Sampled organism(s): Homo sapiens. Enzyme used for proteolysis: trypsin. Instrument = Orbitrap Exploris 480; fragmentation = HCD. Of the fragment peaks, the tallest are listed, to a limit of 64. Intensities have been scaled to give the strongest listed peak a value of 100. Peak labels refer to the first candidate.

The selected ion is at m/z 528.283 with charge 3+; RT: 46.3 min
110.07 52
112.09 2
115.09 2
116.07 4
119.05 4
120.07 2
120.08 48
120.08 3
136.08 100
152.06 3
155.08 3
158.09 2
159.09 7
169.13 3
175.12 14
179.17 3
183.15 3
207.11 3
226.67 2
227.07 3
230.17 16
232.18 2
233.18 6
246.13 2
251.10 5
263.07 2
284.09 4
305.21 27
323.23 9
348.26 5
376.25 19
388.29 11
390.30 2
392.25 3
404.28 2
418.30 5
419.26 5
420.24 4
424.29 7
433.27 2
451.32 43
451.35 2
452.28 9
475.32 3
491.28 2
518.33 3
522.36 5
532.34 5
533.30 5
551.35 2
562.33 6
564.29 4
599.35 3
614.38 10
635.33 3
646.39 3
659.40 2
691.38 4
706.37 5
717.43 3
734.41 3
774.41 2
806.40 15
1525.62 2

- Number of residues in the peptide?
  It contains 7 residues.

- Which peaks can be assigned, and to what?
  451.32 y(1) +K[+304.2071]
614.38 y(2) +Y
376.25 b(1) +[+304.2071]-A
562.33 b(2) +W
691.38 b(3) +E
806.40 b(4) +D
348.26 a(1)
136.08 Imm-Y
159.09 Imm-W
305.21 tag ion

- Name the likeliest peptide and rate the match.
  1. [+304.2071]-AWEDYYK[+304.2071] [very strong]